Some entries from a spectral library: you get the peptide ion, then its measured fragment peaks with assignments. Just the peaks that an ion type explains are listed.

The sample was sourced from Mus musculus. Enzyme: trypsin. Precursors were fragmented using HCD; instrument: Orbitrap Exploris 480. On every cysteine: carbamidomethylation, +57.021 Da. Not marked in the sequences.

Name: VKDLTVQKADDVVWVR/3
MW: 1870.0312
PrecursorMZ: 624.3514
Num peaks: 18
159.093 121 W immonium
173.129 166 int TV-CO
175.119 228 y1
201.124 218 int TV
228.172 157 b2
460.270 156 y3
544.298 183 y9++
559.331 215 y4
591.328 324 y15+++
708.385 272 y12++
764.925 256 y13++
773.426 223 y6
822.443 999 y14++
886.493 284 y15++
888.449 428 y7
959.495 869 y8
1087.587 457 y9
1215.664 156 y10
P(correct): 99%